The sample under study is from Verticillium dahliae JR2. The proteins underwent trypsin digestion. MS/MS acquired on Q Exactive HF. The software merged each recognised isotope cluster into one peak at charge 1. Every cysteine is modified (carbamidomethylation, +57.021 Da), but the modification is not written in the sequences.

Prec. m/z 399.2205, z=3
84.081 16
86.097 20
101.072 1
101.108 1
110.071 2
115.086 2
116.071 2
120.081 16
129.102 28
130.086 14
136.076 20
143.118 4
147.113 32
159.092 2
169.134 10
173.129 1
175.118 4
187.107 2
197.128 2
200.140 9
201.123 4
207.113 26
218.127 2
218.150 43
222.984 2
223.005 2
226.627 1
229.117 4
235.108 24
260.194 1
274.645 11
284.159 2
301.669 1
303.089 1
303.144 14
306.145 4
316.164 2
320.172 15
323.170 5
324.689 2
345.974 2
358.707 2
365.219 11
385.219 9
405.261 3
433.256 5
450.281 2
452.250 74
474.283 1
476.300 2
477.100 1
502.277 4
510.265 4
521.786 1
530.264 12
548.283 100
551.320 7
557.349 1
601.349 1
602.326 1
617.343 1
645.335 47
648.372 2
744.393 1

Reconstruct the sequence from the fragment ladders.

Precursor m/z 399.2205, charge 3+, neutral mass 1194.640 Da.

Beginning at water plus a proton (19.018), read the y ions from the C-terminus:
y1 147.113: +128.095 = K
y2 218.150: +71.037 = A
y3 365.219: +147.069 = F
y4 452.250: +87.031 = S
y5 551.320: +99.070 = V
y6 648.372: +97.052 = P
Between the last y ion and the whole peptide (MH+): 547.27 = a stretch that the mass alone does not identify

b series | from N-terminus | start H+ (1.007):
b2 320.172: +319.165 = possibly R + Y
b3 433.256: +113.084 = L/I
b4 548.283: +115.027 = D
b5 645.335: +97.052 = P

Combined: <319.165>LDPVSFAK. These steps give only the mass of each gap. Any L could be I.

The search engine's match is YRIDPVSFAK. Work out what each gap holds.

The gap of 319.165 is YR, calculated 319.164.
Its calculated mass is 1194.640 Da, and the precursor gives 1194.640.

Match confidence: firm
Fragment ions: 147.113 y1 +K; 218.150 y2 +A; 365.219 y3 +F; 452.250 y4 +S; 226.627 y4++; 551.320 y5 +V; 648.372 y6 +P; 324.689 y6++; 320.172 b2 +YR; 433.256 b3 +I; 548.283 b4 +D; 274.645 b4++; 645.335 b5 +P; 323.170 b5++; 129.102 y1-H2O; 130.086 y1-NH3; 200.140 y2-H2O; 201.123 y2-NH3; 303.144 b2-NH3; 405.261 a3; 617.343 a5; 169.134 int. PV-CO; 187.107 int. VS; 197.128 int. PV; 207.113 int. SF-CO; 229.117 int. ID; 235.108 int. SF; 284.159 int. PVS; 306.145 int. SFA; 385.219 int. RID; 84.081 immonium K-NH3; 86.097 immonium L/I; 101.108 immonium K; 120.081 immonium F; 136.076 immonium Y